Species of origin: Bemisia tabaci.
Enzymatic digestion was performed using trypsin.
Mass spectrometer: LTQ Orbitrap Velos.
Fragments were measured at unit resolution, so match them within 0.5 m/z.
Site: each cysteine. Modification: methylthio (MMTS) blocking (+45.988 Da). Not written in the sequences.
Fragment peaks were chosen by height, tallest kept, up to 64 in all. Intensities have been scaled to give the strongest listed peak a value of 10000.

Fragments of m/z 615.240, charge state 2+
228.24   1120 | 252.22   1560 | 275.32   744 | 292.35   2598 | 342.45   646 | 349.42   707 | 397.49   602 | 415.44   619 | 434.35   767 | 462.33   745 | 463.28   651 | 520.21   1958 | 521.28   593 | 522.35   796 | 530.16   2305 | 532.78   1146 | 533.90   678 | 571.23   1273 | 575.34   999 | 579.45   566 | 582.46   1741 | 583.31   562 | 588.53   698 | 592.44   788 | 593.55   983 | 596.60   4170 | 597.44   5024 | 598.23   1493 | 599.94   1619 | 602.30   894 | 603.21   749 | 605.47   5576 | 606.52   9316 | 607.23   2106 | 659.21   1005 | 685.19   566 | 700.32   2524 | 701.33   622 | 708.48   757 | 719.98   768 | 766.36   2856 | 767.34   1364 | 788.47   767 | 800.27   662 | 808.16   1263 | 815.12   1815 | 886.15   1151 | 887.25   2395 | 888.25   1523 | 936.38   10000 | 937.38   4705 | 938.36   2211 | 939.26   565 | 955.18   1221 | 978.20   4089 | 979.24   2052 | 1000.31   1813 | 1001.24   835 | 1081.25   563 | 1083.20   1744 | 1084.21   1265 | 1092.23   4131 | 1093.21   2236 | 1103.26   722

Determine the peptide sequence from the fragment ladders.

Precursor record: m/z 615.240 | charge 2+ | neutral mass 1228.465 Da.

y ladder (C-terminus first), start = water + proton (19.018):
y(n) 571.23: +552.21 = unidentified residues
y(n) 815.12: +243.89 = maybe D + E, or F + P, or L/I + M, or M(+15.99) + P; order not shown
y(n) 978.20: +163.08 = Y
y(n) 1092.23: +114.03 = N
Between the last y ion and the whole peptide (MH+): 137.24 = H

b ladder, starting at 1.007 for a proton, read from the N-terminus:
b(n) 530.16: +529.15 = unidentified residues
b(n) 659.21: +129.05 = E
b(n) 808.16: +148.95 = C(+45.99)
b(n) 955.18: +147.02 = F
b(n) 1083.20: +128.02 = K/Q
The gap from the last b ion to the whole peptide (MH+, less water) is 128.26, which corresponds to K/Q

From b 530.16, y 815.12 and the neutral mass: 114.80 = D

The matching sequence is HNYDECFQK, which has a calculated mass of 1228.464 Da. The steps do not tell K from Q, so the letters chosen there are not shown by the ladders.

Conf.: almost certain, 99%
Explained peaks:
precursor-H2O++ 606.52
y_8+ 1092.23
y_7+ 978.20
b_4+ 530.16
y_8+ isotope 1093.21
y_7+ isotope 979.24
y_6+ 815.12
b_8+ 1083.20
y_4+ 571.23
b_8+ isotope 1084.21
b_6+ 808.16
b_7+ 955.18
b_5+ 659.21